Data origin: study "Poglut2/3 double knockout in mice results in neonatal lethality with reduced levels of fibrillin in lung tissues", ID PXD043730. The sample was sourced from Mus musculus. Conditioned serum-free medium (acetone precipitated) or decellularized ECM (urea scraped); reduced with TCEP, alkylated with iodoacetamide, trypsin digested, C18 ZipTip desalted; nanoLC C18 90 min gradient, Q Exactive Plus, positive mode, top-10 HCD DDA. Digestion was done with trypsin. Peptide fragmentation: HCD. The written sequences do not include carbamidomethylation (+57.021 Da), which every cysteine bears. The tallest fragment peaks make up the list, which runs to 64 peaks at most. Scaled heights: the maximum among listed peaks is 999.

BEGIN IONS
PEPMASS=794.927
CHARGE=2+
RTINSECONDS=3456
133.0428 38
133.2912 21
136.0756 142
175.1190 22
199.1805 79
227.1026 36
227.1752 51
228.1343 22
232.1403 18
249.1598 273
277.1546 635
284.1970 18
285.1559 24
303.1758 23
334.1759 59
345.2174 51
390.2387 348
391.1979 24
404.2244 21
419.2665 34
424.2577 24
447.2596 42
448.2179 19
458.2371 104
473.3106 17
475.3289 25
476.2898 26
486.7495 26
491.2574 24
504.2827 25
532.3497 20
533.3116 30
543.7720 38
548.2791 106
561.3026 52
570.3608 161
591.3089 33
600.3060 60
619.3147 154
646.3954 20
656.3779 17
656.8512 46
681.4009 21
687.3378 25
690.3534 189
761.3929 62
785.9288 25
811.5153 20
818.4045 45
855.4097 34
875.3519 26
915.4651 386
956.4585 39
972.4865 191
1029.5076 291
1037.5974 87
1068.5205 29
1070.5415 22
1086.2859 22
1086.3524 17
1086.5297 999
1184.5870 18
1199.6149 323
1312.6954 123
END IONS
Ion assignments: 175.1190: y1, 232.1403: y2, 303.1758: y3, 404.2244: y4, 491.2574: y5, 548.2791: y6, 619.3147: y7, 690.3534: y8, 761.3929: y9, 818.4045: y10, 915.4651: y11, 458.2371: y11²⁺, 972.4865: y12, 486.7495: y12²⁺, 1029.5076: y13, 1086.5297: y14, 543.7720: y14²⁺, 1199.6149: y15, 600.3060: y15²⁺, 1312.6954: y16, 656.8512: y16²⁺, 277.1546: b2, 390.2387: b3, 1068.5205: y14-H2O, 591.3089: y15-H2O²⁺, 656.3779: b7-H2O, 249.1598: a2, 199.1805: internal LL-CO, 227.1752: internal LL, 228.1343: internal LGG, 284.1970: internal LLG, 285.1559: internal LGGG, 136.0756: Imm-Y
Assignment: YLLLGGGPGAAAGSTAGR, very strong, 99%
Calculated mass: 1587.8369 Da
Explained intensity: 82%
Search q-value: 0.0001
Probably mixed in: KFTTM(+15.99)MVTLNCPELQPPTKK [z=3] - 473.3106: y4, 570.3608: y5, 855.4097: b7, 956.4585: b8, 1037.5974: y9